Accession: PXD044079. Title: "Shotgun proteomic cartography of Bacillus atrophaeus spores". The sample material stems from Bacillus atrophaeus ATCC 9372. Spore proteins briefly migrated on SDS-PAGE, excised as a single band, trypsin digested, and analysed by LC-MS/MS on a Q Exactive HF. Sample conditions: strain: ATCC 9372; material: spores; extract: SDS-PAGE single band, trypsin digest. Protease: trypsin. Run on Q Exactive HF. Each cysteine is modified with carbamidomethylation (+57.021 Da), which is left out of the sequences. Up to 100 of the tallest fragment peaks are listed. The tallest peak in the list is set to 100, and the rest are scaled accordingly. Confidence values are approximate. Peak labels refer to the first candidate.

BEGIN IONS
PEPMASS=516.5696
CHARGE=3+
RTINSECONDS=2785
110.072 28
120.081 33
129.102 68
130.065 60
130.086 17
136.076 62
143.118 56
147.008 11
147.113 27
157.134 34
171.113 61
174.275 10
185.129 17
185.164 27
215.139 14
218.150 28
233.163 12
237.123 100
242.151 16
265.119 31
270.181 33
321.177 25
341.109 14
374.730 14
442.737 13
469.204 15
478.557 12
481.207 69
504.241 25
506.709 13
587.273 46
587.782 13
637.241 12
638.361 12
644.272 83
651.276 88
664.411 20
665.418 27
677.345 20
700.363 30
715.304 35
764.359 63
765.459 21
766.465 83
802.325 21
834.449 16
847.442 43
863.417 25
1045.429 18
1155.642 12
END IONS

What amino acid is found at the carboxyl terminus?
K, that is, lysine.

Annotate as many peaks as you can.
y1 +K at 147.113; y3 +SS at 321.177; y4 +C at 481.207; y5 +Y at 644.272; y6 +A at 715.304; y7 +S at 802.325; y9 +GW at 1045.429; y10++ +K at 587.273; y12+++ +PY at 478.557; y1-H2O at 129.102; y1-NH3 at 130.086; imm(Y) at 136.076

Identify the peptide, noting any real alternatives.
NPYKGWSAYCSSK
Confidence in the match: 99%